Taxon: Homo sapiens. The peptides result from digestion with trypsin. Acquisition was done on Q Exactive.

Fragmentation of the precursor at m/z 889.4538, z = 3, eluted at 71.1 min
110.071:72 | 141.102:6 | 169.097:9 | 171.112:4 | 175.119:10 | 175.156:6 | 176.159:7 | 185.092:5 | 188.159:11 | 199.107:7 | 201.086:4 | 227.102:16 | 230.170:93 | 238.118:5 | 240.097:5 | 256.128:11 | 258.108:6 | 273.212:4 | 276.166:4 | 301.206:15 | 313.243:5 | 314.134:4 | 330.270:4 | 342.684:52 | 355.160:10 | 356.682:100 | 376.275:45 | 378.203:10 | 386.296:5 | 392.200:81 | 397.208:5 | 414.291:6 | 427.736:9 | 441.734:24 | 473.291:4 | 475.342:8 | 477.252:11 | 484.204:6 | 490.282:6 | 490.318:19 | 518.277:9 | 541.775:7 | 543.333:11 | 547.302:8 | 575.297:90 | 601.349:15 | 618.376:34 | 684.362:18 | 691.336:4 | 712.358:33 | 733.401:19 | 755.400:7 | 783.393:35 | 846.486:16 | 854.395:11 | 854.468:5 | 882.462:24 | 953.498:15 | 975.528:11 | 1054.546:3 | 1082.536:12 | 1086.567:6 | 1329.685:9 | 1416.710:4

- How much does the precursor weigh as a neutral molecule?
  M = (m/z − 1.00728) × 3 = 2665.340 Da.

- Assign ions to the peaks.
  376.275: y1 | 490.318: y2 | 618.376: y3 | 733.401: y4 | 846.486: y5 | 975.528: y6 | 1329.685: y9 | 1416.710: y10 | 518.277: b4 | 575.297: b5 | 712.358: b6 | 356.682: b6++ | 783.393: b7 | 392.200: b7++ | 882.462: b8 | 441.734: b8++ | 953.498: b9 | 477.252: b9++ | 1082.536: b10 | 541.775: b10++ | 473.291: y2-NH3 | 601.349: y3-NH3 | 1086.567: y7-NH3 | 490.282: a4 | 547.302: a5 | 684.362: a6 | 755.400: a7 | 854.468: a8 | 1054.546: a10 | 141.102: internal PA-CO | 169.097: internal PA | 171.112: internal AV | 185.092: internal SP | 199.107: internal EP-CO | 201.086: internal AE | 227.102: internal EP | 238.118: internal PAS-H2O | 240.097: internal EQ-H2O | 256.128: internal PAS | 258.108: internal EQ | 314.134: internal SPE | 355.160: internal PEQ | 397.208: internal VAEP | 484.204: internal PEQE | 110.071: imm(H) | 230.170: intact tag

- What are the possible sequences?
  1. (tmt)-SGGSGHAVAEPASPEQELDQNK(tmt), 99%

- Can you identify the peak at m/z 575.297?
  At m/z 575.297: b5, corresponding to the first 5 residues (SGGSG), charge 1+.

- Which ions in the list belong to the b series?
  b4, b5, b6, b7, b8, b9 and b10.

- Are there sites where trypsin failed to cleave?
  None present.